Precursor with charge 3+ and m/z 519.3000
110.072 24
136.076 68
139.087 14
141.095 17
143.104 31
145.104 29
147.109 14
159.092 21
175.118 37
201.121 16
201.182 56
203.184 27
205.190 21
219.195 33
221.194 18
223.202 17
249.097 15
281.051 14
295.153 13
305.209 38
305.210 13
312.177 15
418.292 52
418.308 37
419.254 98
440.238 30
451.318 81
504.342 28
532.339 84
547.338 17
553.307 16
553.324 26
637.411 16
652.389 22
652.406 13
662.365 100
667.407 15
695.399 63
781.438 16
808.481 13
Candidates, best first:
* [+304.2054]-LEDLEVIQHR (probable, 90%)
Mods: an iTRAQ 8-plex tag on the N-terminus
Mass error: +7.0 ppm
Share of listed intensity explained: 28%
Backbone bonds with an ion: 9 of 9
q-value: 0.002
Source protein: Spectrin beta chain (SPTBN1, A0ABI7VQT8)
Residues: 881-890
Measured neutral mass: 1554.878 Da
Residues the ladder does not order: none
Fragment annotation: y1+ at 175.118, y2+ at 312.177, y3+ at 440.238, y4+ at 553.324, y5+ at 652.389, y6+ at 781.438, b1+ at 418.292, b2+ at 547.338, b3+ at 662.365, y2-NH3+ at 295.153, immonium H at 110.072, tag ion at 305.210

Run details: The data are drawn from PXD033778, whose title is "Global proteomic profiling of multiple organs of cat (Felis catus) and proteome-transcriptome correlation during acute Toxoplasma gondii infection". Biological source: Felis catus. Sample details: time: 7 days post-infection. Cleavage enzyme: trypsin. Run on TripleTOF 5600.